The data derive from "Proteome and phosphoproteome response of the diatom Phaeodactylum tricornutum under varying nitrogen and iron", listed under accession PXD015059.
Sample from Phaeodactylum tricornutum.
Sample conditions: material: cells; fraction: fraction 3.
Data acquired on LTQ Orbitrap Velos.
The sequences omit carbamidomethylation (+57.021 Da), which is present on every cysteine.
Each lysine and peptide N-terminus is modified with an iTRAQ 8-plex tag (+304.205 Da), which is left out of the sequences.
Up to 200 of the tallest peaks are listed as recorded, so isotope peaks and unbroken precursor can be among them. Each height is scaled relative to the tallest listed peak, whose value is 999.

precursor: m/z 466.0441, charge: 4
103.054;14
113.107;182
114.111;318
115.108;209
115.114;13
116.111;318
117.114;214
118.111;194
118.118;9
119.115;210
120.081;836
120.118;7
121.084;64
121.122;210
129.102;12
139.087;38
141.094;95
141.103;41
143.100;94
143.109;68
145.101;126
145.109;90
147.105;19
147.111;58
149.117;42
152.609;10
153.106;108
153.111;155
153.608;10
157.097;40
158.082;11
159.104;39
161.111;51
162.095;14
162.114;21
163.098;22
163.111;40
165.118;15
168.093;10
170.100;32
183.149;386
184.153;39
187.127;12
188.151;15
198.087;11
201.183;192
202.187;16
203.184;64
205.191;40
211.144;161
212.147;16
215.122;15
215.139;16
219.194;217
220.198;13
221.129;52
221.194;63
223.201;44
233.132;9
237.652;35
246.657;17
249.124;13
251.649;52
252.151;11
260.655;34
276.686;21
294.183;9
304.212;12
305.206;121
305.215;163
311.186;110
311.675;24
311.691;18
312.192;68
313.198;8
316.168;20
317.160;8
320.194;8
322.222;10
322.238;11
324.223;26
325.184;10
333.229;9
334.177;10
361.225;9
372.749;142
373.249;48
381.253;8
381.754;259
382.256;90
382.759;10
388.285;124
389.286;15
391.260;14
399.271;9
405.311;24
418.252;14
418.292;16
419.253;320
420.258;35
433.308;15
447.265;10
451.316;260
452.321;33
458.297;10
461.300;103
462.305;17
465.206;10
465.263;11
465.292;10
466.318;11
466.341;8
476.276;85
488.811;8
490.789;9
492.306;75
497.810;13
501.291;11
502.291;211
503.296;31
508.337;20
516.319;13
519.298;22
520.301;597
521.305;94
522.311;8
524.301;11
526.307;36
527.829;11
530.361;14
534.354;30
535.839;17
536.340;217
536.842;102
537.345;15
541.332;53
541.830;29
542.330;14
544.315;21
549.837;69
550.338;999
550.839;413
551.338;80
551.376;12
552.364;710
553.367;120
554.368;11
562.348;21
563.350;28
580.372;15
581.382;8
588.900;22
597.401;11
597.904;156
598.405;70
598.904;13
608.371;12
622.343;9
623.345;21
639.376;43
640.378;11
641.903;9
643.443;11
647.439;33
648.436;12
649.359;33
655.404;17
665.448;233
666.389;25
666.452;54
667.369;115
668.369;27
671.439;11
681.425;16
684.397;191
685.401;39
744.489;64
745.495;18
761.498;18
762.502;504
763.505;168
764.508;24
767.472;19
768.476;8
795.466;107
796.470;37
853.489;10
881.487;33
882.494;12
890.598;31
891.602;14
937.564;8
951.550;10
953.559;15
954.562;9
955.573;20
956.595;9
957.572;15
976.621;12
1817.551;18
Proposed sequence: NTFKPLTK - very high
Modifications: only the fixed ones; Formula: C65[13C]21H145N20[15N]3O21; Intensity explained: 64%; Bond coverage: 7 of 7; Order taken from the database: none
Annotated peaks:
- reporter, 113.107
- reporter, 114.111
- reporter, 115.108
- reporter, 115.114
- reporter, 116.111
- reporter, 117.114
- reporter, 118.111
- reporter, 118.118
- reporter, 119.115
- reporter, 120.118
- reporter, 121.122
- internal-PL-28, 183.149
- internal-PL-28 isotope, 184.153
- internal-PL, 211.144
- internal-PL isotope, 212.147
- internal-LT, 215.139
- internal-TF-28, 221.129
- internal-TF, 249.124
- y2(2+), 276.686
- internal-PLT-18, 294.183
- cleaved tag, 305.215
- internal-PLT, 312.192
- internal-PLT isotope, 313.198
- y3-18(2+), 324.223
- y3(2+), 333.229
- y4-18(2+), 372.749
- y4-18(2+) isotope, 373.249
- y4(2+), 381.754
- y4(2+) isotope, 382.256
- y4(2+) 2nd isotope, 382.759
- a1, 391.260
- b1, 419.253
- b1 isotope, 420.258
- y1-18, 433.308
- y1, 451.316
- y1 isotope, 452.321
- a2, 492.306
- b2-18, 502.291
- b2-18 isotope, 503.296
- b2, 520.301
- b2 isotope, 521.305
- b2 2nd isotope, 522.311
- internal-KP, 530.361
- y2-18, 534.354
- b4-18(2+), 541.332
- b4-18(2+) isotope, 541.830
- b4-18(2+) 2nd isotope, 542.330
- b4(2+), 550.338
- b4(2+) isotope, 550.839
- b4(2+) 2nd isotope, 551.338
- y2, 552.364
- y2 isotope, 553.367
- y2 2nd isotope, 554.368
- internal-FK, 580.372
- internal-FK isotope, 581.382
- y5-18(2+), 588.900
- y5(2+), 597.904
- y5(2+) isotope, 598.405
- y5(2+) 2nd isotope, 598.904
- a3, 639.376
- a3 isotope, 640.378
- internal-KPL, 643.443
- y3-18, 647.439
- y3-18 isotope, 648.436
- b3-18, 649.359
- b6(2+), 655.404
- y3, 665.448
- y3 isotope, 666.452
- b3, 667.369
- b3 isotope, 668.369
- y6(2+), 671.439
- internal-TFK, 681.425
- y4-18, 744.489
- y4-18 isotope, 745.495
- y4, 762.502
- y4 isotope, 763.505
- y4 2nd isotope, 764.508